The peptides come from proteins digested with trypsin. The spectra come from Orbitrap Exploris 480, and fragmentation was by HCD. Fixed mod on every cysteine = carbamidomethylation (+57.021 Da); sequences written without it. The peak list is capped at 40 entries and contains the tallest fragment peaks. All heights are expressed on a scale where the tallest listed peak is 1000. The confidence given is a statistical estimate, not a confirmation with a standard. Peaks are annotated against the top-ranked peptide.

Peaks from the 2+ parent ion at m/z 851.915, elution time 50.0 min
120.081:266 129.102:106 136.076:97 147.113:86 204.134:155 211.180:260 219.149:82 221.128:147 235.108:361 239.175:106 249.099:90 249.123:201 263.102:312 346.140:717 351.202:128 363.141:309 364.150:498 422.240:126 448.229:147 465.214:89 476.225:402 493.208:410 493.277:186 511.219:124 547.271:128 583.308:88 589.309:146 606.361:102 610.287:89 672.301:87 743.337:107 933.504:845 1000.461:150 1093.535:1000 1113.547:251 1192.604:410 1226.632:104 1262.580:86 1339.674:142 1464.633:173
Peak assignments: 147.113 y(1) | 204.134 y(2) | 351.202 y(3) | 422.240 y(4) | 493.277 y(5) | 606.361 y(6) | 933.504 y(9) | 1093.535 y(10) | 547.271 y(10) 2+ | 1192.604 y(11) | 1339.674 y(12) | 263.102 b(2) | 364.150 b(3) | 511.219 b(4) | 610.287 b(5) | 129.102 y(1)-H2O | 346.140 b(3)-H2O | 493.208 b(4)-H2O | 235.108 a(2) | 221.128 internal FT-CO | 249.123 internal FT | 583.308 internal PTEIAA | 120.081 imm. F
Proposed sequence: DFTFVCPTEIAAFGK
Match probability: 90%
Mods: only the fixed ones
Calculated mass: 1701.8072 Da
Intensity explained: 71%
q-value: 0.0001
Measured neutral mass: 1701.815 Da
Stretches of unproven order: D1-F2, P7-E9